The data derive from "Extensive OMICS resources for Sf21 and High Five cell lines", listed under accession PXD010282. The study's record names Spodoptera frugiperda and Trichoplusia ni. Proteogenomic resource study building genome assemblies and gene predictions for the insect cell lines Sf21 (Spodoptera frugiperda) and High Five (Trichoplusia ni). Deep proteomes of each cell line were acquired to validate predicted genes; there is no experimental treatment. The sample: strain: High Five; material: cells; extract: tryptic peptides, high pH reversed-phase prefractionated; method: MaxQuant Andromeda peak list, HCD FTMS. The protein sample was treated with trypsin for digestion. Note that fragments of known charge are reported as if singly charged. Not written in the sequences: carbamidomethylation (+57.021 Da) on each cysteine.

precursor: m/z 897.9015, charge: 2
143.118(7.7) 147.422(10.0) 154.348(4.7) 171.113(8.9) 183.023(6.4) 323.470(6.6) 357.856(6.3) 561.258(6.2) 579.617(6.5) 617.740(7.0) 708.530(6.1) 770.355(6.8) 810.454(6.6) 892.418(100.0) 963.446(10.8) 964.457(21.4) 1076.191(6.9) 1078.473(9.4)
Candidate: AVLDGNM(+15.99)DAPAYEDAAR (90%)
Precursor mass error: -0.3 ppm; Order taken from the database: A1-V2, L3-M7, P10-Y12, E13-R17
Assigned peaks: a2 (143.118) | b2 (171.113) | y5 (561.258) | y8 (892.418) | y9 (963.446) | y10 (1078.473)